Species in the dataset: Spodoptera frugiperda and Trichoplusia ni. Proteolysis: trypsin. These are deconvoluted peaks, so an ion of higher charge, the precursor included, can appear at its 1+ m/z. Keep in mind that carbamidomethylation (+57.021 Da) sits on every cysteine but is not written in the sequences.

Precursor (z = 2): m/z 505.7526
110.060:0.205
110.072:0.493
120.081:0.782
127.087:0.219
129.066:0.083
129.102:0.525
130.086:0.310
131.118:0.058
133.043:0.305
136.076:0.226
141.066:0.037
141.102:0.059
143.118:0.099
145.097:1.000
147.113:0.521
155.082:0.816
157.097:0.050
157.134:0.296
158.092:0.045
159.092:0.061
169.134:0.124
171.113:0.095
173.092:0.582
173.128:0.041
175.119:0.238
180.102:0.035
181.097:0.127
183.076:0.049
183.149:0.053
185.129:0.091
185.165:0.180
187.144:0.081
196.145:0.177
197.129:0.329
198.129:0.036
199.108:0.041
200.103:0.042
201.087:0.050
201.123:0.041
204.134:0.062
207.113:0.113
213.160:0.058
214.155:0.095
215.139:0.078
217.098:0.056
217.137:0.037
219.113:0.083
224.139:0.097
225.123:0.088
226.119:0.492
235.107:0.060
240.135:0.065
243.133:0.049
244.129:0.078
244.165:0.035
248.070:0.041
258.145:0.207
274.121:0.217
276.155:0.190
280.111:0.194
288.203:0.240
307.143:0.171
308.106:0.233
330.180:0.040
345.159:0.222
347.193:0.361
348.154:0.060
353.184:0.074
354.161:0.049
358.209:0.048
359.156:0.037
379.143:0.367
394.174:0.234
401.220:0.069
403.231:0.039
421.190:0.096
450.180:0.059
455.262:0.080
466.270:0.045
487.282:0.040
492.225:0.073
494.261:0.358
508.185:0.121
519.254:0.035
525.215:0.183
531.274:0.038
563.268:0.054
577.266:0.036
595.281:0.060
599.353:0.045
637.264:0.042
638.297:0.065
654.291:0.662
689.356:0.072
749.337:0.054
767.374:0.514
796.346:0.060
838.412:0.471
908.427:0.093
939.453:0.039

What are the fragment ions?
y1 +K = 147.113; y2 +E = 276.155; y3 +A = 347.193; y4 +F = 494.261; y5 +C = 654.291; y6 +L = 767.374; y7 +A = 838.412; y8 +T = 939.453; b2 +AT = 173.092; b3 +A = 244.129; y1-H2O = 129.102; y1-NH3 = 130.086; y2-H2O = 258.145; y5-NH3 = 637.264; b2-H2O = 155.082; b3-H2O = 226.119; a2 = 145.097; int. AL-CO = 157.134; int. AE-H2O = 183.076; int. AL = 185.129; int. AE = 201.087; int. FA = 219.113; int. LC = 274.121; int. CF-CO = 280.111; int. CF = 308.106; int. ALC = 345.159; int. FAE = 348.154; int. CFA = 379.143; int. LCF = 421.190; int. ALCF = 492.225; int. CFAE = 508.185; imm F = 120.081; imm C(cam) = 133.043

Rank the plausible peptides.
* ATALCFAEK (99%)

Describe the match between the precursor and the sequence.
A theoretical m/z of 505.7524 puts the error at +0.4 ppm.

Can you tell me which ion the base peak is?
mz=145.097; ion=a2; description=the first 2 residues (AT), charge 1+, minus CO

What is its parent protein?
SFRICE_008620 (SFRICE_008620, A0A2H1VCZ9, Spodoptera frugiperda), residues 971 to 979; number of other genes with the same peptide: 5.